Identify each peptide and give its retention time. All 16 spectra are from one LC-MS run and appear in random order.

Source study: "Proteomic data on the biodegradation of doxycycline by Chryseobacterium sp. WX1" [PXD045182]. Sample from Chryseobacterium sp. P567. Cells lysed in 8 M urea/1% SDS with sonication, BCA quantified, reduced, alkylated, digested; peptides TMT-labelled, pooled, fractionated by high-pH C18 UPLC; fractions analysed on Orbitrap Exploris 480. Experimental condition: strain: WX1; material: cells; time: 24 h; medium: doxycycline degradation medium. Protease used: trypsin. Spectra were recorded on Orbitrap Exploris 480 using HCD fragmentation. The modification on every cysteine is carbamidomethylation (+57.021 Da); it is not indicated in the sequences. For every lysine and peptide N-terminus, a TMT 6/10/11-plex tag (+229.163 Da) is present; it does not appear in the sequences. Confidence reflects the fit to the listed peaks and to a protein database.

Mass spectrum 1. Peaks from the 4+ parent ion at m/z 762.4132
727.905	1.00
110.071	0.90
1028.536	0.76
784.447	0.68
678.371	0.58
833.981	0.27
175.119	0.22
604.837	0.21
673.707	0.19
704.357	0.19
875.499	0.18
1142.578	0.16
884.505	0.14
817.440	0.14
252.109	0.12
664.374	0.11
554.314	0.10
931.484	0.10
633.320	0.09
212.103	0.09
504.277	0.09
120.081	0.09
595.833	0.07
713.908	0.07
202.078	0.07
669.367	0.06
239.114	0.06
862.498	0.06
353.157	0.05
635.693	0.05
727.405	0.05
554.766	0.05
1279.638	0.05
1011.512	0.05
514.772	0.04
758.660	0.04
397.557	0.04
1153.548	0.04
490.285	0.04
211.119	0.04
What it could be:
* DKYNQTFVIVTHNPNLAEITDR | 0.99
Assignments:
| m/z | ion |
|---|---|
| 175.119 | y1 |
| 504.277 | y4 |
| 633.320 | y5 |
| 704.357 | y6 |
| 817.440 | y7 |
| 931.484 | y8 |
| 1028.536 | y9 |
| 514.772 | y9^2+ |
| 1142.578 | y10 |
| 1279.638 | y11 |
| 490.285 | b4^2+ |
| 554.314 | b5^2+ |
| 604.837 | b6^2+ |
| 678.371 | b7^2+ |
| 727.905 | b8^2+ |
| 784.447 | b9^2+ |
| 833.981 | b10^2+ |
| 884.505 | b11^2+ |
| 635.693 | b12^3+ |
| 673.707 | b13^3+ |
| 1011.512 | y9-17 |
| 595.833 | b6-18^2+ |
| 669.367 | b7-18^2+ |
| 875.499 | b11-18^2+ |
| 211.119 | internal TH-28 |
| 212.103 | internal NP |
| 239.114 | internal TH |
| 252.109 | internal HN |
| 353.157 | internal THN |
| 110.071 | imm. H |
| 120.081 | imm. F |
Retention time: 35.0 min

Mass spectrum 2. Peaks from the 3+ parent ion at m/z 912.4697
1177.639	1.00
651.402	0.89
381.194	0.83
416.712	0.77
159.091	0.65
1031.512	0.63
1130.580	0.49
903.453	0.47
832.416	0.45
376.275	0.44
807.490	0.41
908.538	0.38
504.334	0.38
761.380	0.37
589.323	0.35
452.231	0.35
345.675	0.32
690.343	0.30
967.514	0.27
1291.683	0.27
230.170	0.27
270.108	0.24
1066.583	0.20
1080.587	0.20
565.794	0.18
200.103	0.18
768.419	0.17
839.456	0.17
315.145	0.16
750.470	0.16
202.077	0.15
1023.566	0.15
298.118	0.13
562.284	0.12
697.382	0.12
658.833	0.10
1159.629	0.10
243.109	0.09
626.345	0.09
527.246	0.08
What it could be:
* NM[+15.9949]AQAAAQVWQNPGDTGVFQK | 0.99
Assignments:
| m/z | ion |
|---|---|
| 376.275 | y1 |
| 504.334 | y2 |
| 651.402 | y3 |
| 750.470 | y4 |
| 807.490 | y5 |
| 908.538 | y6 |
| 1023.566 | y7 |
| 1080.587 | y8 |
| 1177.639 | y9 |
| 589.323 | y9^2+ |
| 1291.683 | y10 |
| 562.284 | b3 |
| 690.343 | b4 |
| 761.380 | b5 |
| 832.416 | b6 |
| 903.453 | b7 |
| 1031.512 | b8 |
| 1130.580 | b9 |
| 1159.629 | y9-18 |
| 626.345 | b4-64 |
| 697.382 | b5-64 |
| 768.419 | b6-64 |
| 839.456 | b7-64 |
| 967.514 | b8-64 |
| 1066.583 | b9-64 |
| 200.103 | internal AQ |
| 243.109 | internal QN |
| 270.108 | internal PGD |
| 315.145 | internal WQ |
| 527.246 | internal PGDTGV |
| 159.091 | imm. W |
| 230.170 | intact tag |
Retention time: 34.5 min

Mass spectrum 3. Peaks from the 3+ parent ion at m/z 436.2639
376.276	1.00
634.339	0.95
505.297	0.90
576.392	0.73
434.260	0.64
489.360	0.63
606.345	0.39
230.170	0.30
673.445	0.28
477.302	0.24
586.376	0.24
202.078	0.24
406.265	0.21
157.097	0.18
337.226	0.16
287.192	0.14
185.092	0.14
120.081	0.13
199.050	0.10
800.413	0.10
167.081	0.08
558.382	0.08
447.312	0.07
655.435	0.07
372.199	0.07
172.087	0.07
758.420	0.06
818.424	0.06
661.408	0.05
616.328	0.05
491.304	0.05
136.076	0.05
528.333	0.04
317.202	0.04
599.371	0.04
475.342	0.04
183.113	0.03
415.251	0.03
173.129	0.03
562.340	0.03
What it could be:
* GFAEPSLK | 0.99
Assignments:
| m/z | ion |
|---|---|
| 376.276 | y1 |
| 489.360 | y2 |
| 576.392 | y3 |
| 673.445 | y4 |
| 337.226 | y4^2+ |
| 287.192 | b1 |
| 434.260 | b2 |
| 505.297 | b3 |
| 634.339 | b4 |
| 818.424 | b6 |
| 558.382 | y3-18 |
| 655.435 | y4-18 |
| 616.328 | b4-18 |
| 800.413 | b6-18 |
| 406.265 | a2 |
| 477.302 | a3 |
| 606.345 | a4 |
| 157.097 | internal PS-28 |
| 167.081 | internal PS-18 |
| 185.092 | internal PS |
| 120.081 | imm. F |
| 230.170 | intact tag |
Retention time: 28.9 min

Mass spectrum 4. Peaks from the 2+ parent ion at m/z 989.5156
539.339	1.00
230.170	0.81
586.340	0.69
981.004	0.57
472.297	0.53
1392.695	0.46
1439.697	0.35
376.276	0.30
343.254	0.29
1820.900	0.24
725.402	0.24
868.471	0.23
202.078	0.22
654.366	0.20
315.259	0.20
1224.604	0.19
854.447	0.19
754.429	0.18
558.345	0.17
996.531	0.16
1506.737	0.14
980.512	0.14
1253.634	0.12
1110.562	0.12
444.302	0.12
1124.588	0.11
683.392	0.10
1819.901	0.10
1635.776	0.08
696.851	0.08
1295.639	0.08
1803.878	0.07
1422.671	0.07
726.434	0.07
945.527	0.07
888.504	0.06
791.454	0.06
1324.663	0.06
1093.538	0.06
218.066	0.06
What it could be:
* LENPANQQEADYK | 0.99
Assignments:
| m/z | ion |
|---|---|
| 376.276 | y1 |
| 539.339 | y2 |
| 654.366 | y3 |
| 725.402 | y4 |
| 854.447 | y5 |
| 1110.562 | y7 |
| 1224.604 | y8 |
| 1295.639 | y9 |
| 1392.695 | y10 |
| 696.851 | y10^2+ |
| 1506.737 | y11 |
| 1635.776 | y12 |
| 343.254 | b1 |
| 472.297 | b2 |
| 586.340 | b3 |
| 683.392 | b4 |
| 754.429 | b5 |
| 868.471 | b6 |
| 996.531 | b7 |
| 1124.588 | b8 |
| 1253.634 | b9 |
| 1324.663 | b10 |
| 1439.697 | b11 |
| 1093.538 | y7-17 |
| 1422.671 | b11-17 |
| 315.259 | a1 |
| 444.302 | a2 |
| 558.345 | a3 |
| 726.434 | a5 |
| 980.512 | precursor-18^2+ |
| 981.004 | precursor-17^2+ |
| 230.170 | intact tag |
Retention time: 23.7 min

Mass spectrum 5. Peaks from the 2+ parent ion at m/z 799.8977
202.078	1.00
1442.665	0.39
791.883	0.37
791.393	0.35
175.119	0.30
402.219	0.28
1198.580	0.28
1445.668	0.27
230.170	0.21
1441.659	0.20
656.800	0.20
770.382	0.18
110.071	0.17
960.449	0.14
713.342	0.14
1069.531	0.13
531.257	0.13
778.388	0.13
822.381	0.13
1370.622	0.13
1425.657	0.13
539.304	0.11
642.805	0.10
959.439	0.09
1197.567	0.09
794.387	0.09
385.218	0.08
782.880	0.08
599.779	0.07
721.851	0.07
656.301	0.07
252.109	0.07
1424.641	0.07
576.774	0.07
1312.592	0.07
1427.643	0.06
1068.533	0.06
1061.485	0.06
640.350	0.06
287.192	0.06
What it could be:
* GDESGFHTHNLR | 0.99
Assignments:
| m/z | ion |
|---|---|
| 175.119 | y1 |
| 539.304 | y4 |
| 640.350 | y5 |
| 1068.533 | y9 |
| 1312.592 | y11 |
| 656.800 | y11^2+ |
| 287.192 | b1 |
| 402.219 | b2 |
| 531.257 | b3 |
| 822.381 | b6 |
| 959.439 | b7 |
| 656.301 | b10^2+ |
| 385.218 | y3-17 |
| 794.387 | a6 |
| 791.393 | precursor-17^2+ |
| 110.071 | imm. H |
| 230.170 | intact tag |
Retention time: 12.6 min

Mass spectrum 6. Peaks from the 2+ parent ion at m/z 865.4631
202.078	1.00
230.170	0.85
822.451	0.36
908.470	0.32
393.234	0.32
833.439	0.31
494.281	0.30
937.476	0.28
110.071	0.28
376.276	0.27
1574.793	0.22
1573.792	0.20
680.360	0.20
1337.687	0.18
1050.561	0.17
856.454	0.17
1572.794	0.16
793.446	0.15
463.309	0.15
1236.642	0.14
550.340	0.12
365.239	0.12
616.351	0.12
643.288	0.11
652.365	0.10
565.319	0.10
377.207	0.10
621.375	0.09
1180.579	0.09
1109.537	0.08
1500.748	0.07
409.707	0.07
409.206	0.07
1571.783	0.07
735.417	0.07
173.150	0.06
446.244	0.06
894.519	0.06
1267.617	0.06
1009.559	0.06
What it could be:
* YTWIDSNASSK | 0.99
Assignments:
| m/z | ion |
|---|---|
| 376.276 | y1 |
| 463.309 | y2 |
| 550.340 | y3 |
| 621.375 | y4 |
| 735.417 | y5 |
| 822.451 | y6 |
| 937.476 | y7 |
| 1050.561 | y8 |
| 1236.642 | y9 |
| 1337.687 | y10 |
| 393.234 | b1 |
| 494.281 | b2 |
| 680.360 | b3 |
| 793.446 | b4 |
| 908.470 | b5 |
| 1109.537 | b7 |
| 1180.579 | b8 |
| 1267.617 | b9 |
| 365.239 | a1 |
| 652.365 | a3 |
| 856.454 | precursor-18^2+ |
| 230.170 | intact tag |
Retention time: 30.9 min

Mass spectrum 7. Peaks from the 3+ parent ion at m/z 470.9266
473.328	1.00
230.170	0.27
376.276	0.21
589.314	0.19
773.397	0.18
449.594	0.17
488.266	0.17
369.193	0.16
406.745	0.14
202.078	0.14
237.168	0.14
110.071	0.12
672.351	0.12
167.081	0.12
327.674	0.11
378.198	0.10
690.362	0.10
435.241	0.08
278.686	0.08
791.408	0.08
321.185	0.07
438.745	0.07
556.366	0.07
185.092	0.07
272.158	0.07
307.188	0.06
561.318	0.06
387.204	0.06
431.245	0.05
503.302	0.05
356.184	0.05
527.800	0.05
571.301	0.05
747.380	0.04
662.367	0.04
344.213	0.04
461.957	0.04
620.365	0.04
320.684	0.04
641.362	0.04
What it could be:
* NSGTTTM[+15.9949]PK | 0.99
Assignments:
| m/z | ion |
|---|---|
| 376.276 | y1 |
| 473.328 | y2 |
| 237.168 | y2^2+ |
| 620.365 | y3 |
| 344.213 | b1 |
| 431.245 | b2 |
| 488.266 | b3 |
| 589.314 | b4 |
| 690.362 | b5 |
| 791.408 | b6 |
| 556.366 | y3-64 |
| 571.301 | b4-18 |
| 672.351 | b5-18 |
| 773.397 | b6-18 |
| 561.318 | a4 |
| 662.367 | a5 |
| 449.594 | precursor-64^3+ |
| 230.170 | intact tag |
Retention time: 12.3 min

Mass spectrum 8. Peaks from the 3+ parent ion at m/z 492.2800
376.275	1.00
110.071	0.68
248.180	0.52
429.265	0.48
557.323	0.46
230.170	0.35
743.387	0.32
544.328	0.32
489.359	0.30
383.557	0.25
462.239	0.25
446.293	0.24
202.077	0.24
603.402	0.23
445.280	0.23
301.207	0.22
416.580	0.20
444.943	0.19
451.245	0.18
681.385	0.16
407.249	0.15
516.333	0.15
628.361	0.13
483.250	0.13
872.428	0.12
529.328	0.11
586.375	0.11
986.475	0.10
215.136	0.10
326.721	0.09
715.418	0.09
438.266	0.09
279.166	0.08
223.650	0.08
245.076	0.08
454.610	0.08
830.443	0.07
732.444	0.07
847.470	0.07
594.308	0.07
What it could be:
* AQQADENLK | 0.99
Assignments:
| m/z | ion |
|---|---|
| 376.275 | y1 |
| 489.359 | y2 |
| 603.402 | y3 |
| 732.444 | y4 |
| 847.470 | y5 |
| 301.207 | b1 |
| 429.265 | b2 |
| 557.323 | b3 |
| 628.361 | b4 |
| 743.387 | b5 |
| 872.428 | b6 |
| 986.475 | b7 |
| 586.375 | y3-17 |
| 715.418 | y4-17 |
| 830.443 | y5-17 |
| 451.245 | y6-17^2+ |
| 529.328 | a3 |
| 245.076 | internal DE |
| 230.170 | intact tag |
Retention time: 18.2 min

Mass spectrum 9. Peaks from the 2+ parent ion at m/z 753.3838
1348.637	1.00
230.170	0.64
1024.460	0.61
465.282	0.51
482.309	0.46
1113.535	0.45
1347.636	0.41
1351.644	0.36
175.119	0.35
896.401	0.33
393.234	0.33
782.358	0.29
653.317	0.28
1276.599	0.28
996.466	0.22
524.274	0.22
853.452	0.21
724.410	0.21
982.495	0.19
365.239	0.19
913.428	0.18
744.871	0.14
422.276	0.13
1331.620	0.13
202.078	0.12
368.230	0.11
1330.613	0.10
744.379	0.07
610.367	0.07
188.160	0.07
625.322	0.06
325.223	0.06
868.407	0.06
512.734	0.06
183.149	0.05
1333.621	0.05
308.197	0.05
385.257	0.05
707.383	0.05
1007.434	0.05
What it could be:
* YMEENQPPIR | 0.99
Assignments:
| m/z | ion |
|---|---|
| 175.119 | y1 |
| 385.257 | y3 |
| 482.309 | y4 |
| 610.367 | y5 |
| 724.410 | y6 |
| 853.452 | y7 |
| 982.495 | y8 |
| 1113.535 | y9 |
| 393.234 | b1 |
| 524.274 | b2 |
| 653.317 | b3 |
| 782.358 | b4 |
| 896.401 | b5 |
| 1024.460 | b6 |
| 368.230 | y3-17 |
| 465.282 | y4-17 |
| 707.383 | y6-17 |
| 1007.434 | b6-17 |
| 365.239 | a1 |
| 625.322 | a3 |
| 868.407 | a5 |
| 996.466 | a6 |
| 744.379 | precursor-18^2+ |
| 744.871 | precursor-17^2+ |
| 308.197 | internal PPI |
| 230.170 | intact tag |
Retention time: 22.2 min

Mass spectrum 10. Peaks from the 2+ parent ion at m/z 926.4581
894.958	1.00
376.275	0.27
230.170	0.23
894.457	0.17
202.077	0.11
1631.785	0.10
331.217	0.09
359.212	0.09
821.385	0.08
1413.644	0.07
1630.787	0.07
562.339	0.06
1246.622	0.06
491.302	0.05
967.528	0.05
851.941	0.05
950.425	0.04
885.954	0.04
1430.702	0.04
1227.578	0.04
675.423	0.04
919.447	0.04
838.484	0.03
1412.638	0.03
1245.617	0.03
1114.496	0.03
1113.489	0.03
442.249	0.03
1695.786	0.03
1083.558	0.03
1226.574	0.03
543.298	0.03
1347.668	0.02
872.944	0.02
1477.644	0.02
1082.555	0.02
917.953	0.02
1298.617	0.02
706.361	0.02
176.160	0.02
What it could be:
* EM[+15.9949]TYDEYLADK | 0.99
Assignments:
| m/z | ion |
|---|---|
| 376.275 | y1 |
| 491.302 | y2 |
| 562.339 | y3 |
| 675.423 | y4 |
| 838.484 | y5 |
| 967.528 | y6 |
| 1082.555 | y7 |
| 1245.617 | y8 |
| 359.212 | b1 |
| 442.249 | b2-64 |
| 543.298 | b3-64 |
| 706.361 | b4-64 |
| 821.385 | b5-64 |
| 950.425 | b6-64 |
| 1113.489 | b7-64 |
| 1226.574 | b8-64 |
| 1412.638 | b10-64 |
| 331.217 | a1 |
| 894.457 | precursor-64^2+ |
| 230.170 | intact tag |
| 1083.558 | y7 isotope |
| 1114.496 | b7-64 isotope |
| 1227.578 | b8-64 isotope |
Retention time: 30.0 min

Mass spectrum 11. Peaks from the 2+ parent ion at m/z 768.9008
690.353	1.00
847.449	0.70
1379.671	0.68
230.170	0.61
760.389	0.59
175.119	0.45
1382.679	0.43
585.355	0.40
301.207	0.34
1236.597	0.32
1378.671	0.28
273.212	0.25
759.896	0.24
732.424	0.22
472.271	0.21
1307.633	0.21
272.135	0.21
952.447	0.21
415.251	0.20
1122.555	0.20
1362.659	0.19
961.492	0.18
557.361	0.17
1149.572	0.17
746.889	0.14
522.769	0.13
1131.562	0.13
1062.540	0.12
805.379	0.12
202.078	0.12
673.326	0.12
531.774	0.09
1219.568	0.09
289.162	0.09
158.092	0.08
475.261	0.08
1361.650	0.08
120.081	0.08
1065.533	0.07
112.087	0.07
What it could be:
* ANGLFDNTSVNR | 0.99
Assignments:
| m/z | ion |
|---|---|
| 175.119 | y1 |
| 289.162 | y2 |
| 475.261 | y4 |
| 690.353 | y6 |
| 805.379 | y7 |
| 952.447 | y8 |
| 1065.533 | y9 |
| 1122.555 | y10 |
| 1236.597 | y11 |
| 301.207 | b1 |
| 415.251 | b2 |
| 472.271 | b3 |
| 585.355 | b4 |
| 732.424 | b5 |
| 847.449 | b6 |
| 961.492 | b7 |
| 1062.540 | b8 |
| 1149.572 | b9 |
| 158.092 | y1-17 |
| 272.135 | y2-17 |
| 673.326 | y6-17 |
| 1219.568 | y11-17 |
| 1131.562 | b9-18 |
| 273.212 | a1 |
| 557.361 | a4 |
| 759.896 | precursor-18^2+ |
| 760.389 | precursor-17^2+ |
| 112.087 | imm. R-17 |
| 120.081 | imm. F |
| 230.170 | intact tag |
Retention time: 25.3 min

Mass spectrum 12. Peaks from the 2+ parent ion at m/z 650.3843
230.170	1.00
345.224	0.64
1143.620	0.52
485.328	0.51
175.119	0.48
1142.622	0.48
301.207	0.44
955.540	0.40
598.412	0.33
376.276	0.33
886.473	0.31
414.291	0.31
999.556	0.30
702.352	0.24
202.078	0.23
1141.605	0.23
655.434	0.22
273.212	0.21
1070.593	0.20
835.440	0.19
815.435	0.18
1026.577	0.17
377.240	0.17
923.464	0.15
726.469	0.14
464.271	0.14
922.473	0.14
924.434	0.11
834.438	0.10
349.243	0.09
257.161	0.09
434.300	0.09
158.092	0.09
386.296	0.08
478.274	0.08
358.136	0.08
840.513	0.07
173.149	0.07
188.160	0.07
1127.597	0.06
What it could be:
* ALAIGANDAVR | 0.99
Assignments:
| m/z | ion |
|---|---|
| 175.119 | y1 |
| 345.224 | y3 |
| 702.352 | y7 |
| 815.435 | y8 |
| 886.473 | y9 |
| 999.556 | y10 |
| 301.207 | b1 |
| 414.291 | b2 |
| 485.328 | b3 |
| 598.412 | b4 |
| 655.434 | b5 |
| 726.469 | b6 |
| 840.513 | b7 |
| 955.540 | b8 |
| 1026.577 | b9 |
| 158.092 | y1-17 |
| 257.161 | y2-17 |
| 273.212 | a1 |
| 386.296 | a2 |
| 358.136 | internal GAND |
| 230.170 | intact tag |
Retention time: 25.7 min

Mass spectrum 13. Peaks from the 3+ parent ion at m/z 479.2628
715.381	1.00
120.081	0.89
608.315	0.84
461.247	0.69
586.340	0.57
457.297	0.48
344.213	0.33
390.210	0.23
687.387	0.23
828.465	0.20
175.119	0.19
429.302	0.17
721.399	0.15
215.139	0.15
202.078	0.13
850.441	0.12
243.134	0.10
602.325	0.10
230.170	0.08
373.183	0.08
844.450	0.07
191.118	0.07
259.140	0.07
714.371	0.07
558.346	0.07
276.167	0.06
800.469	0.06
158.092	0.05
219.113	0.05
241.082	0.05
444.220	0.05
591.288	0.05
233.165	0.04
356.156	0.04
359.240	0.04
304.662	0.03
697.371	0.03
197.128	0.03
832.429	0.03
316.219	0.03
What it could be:
* NIEELFANTR | 0.99
Assignments:
| m/z | ion |
|---|---|
| 175.119 | y1 |
| 276.167 | y2 |
| 390.210 | y3 |
| 461.247 | y4 |
| 608.315 | y5 |
| 304.662 | y5^2+ |
| 721.399 | y6 |
| 850.441 | y7 |
| 344.213 | b1 |
| 457.297 | b2 |
| 586.340 | b3 |
| 715.381 | b4 |
| 828.465 | b5 |
| 158.092 | y1-17 |
| 259.140 | y2-17 |
| 373.183 | y3-17 |
| 444.220 | y4-17 |
| 591.288 | y5-17 |
| 832.429 | y7-18 |
| 697.371 | b4-18 |
| 316.219 | a1 |
| 429.302 | a2 |
| 558.346 | a3 |
| 687.387 | a4 |
| 800.469 | a5 |
| 191.118 | internal FA-28 |
| 215.139 | internal IE-28 |
| 219.113 | internal FA |
| 243.134 | internal IE |
| 120.081 | imm. F |
| 230.170 | intact tag |
Retention time: 36.9 min

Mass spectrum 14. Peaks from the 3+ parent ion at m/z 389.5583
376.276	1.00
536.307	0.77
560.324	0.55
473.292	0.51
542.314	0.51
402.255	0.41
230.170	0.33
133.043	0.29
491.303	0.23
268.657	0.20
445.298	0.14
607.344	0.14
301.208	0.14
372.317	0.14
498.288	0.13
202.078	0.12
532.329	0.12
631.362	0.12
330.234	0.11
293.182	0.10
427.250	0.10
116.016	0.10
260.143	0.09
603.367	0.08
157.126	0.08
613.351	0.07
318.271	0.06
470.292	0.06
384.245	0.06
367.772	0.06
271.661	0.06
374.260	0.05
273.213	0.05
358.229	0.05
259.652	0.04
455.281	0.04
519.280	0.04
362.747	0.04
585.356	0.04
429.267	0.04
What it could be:
* ATASACK | 0.99
Assignments:
| m/z | ion |
|---|---|
| 376.276 | y1 |
| 536.307 | y2 |
| 268.657 | y2^2+ |
| 607.344 | y3 |
| 301.208 | b1 |
| 402.255 | b2 |
| 473.292 | b3 |
| 560.324 | b4 |
| 631.362 | b5 |
| 519.280 | y2-17 |
| 260.143 | y2-17^2+ |
| 384.245 | b2-18 |
| 455.281 | b3-18 |
| 542.314 | b4-18 |
| 613.351 | b5-18 |
| 273.213 | a1 |
| 374.260 | a2 |
| 445.298 | a3 |
| 532.329 | a4 |
| 603.367 | a5 |
| 133.043 | imm. C(cam) |
| 230.170 | intact tag |
Retention time: 12.9 min

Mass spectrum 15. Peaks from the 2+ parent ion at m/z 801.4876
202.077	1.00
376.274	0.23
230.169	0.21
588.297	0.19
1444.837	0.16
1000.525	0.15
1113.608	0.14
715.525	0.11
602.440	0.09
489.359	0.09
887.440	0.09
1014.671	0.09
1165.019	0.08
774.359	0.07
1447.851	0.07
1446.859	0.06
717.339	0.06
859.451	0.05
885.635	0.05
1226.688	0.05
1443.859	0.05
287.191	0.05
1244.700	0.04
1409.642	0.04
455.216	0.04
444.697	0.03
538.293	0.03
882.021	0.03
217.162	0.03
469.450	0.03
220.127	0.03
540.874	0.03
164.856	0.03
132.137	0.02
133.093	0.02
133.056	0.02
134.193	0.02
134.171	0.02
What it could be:
* GWDEGILLLK | 0.99
Assignments:
| m/z | ion |
|---|---|
| 376.274 | y1 |
| 489.359 | y2 |
| 602.440 | y3 |
| 715.525 | y4 |
| 885.635 | y6 |
| 1014.671 | y7 |
| 287.191 | b1 |
| 588.297 | b3 |
| 717.339 | b4 |
| 774.359 | b5 |
| 887.440 | b6 |
| 1000.525 | b7 |
| 1113.608 | b8 |
| 1226.688 | b9 |
| 859.451 | a6 |
| 230.169 | intact tag |
Retention time: 42.7 min

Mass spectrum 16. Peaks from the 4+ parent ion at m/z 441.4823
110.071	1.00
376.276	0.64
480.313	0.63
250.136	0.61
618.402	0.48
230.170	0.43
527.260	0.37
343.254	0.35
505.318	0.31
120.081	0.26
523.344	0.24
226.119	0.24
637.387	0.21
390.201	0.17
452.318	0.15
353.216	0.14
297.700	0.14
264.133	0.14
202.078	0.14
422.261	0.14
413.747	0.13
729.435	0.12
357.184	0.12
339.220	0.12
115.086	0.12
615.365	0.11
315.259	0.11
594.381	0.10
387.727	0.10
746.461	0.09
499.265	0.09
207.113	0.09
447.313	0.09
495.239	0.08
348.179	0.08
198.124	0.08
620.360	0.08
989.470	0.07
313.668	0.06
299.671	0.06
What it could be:
* CHVSFEHNFK | 0.99
Assignments:
| m/z | ion |
|---|---|
| 376.276 | y1 |
| 523.344 | y2 |
| 637.387 | y3 |
| 387.727 | y4^2+ |
| 390.201 | b1 |
| 527.260 | b2 |
| 264.133 | b2^2+ |
| 313.668 | b3^2+ |
| 357.184 | b4^2+ |
| 989.470 | b6 |
| 495.239 | b6^2+ |
| 620.360 | y3-17 |
| 348.179 | b4-18^2+ |
| 499.265 | a2 |
| 110.071 | imm. H |
| 120.081 | imm. F |
| 230.170 | intact tag |
Retention time: 21.6 min